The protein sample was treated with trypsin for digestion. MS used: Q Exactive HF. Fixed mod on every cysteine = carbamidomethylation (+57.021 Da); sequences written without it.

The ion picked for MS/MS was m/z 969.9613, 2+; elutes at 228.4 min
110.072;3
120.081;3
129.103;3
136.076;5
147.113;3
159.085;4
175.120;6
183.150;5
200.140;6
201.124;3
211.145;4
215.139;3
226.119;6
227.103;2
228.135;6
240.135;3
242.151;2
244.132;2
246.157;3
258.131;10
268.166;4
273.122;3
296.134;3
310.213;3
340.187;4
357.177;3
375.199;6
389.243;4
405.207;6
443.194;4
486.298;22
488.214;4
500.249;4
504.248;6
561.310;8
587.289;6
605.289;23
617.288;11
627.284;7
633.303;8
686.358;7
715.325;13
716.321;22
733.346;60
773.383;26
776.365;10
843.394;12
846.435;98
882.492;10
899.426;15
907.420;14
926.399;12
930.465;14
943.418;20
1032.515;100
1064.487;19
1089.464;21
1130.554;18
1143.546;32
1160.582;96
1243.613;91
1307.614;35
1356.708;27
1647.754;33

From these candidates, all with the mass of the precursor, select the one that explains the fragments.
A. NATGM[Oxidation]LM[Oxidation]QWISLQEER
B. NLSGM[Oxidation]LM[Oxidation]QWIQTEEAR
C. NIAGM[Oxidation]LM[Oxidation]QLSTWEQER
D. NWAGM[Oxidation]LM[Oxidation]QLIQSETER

It's B: NLSGM[Oxidation]LM[Oxidation]QWIQTEEAR.

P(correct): 0.99
Labelled peaks:
175.120 y1
200.140 a2
201.124 int(LS)
228.135 b2
242.151 int(IQ)
246.157 y2
375.199 y3
504.248 y4
587.289 y5-H2O
605.289 y5
716.321 y6-NH3
733.346 y6
846.435 y7
1032.515 y8
1143.546 y9-NH3
1160.582 y9
1243.613 y10-CH4SO
1307.614 y10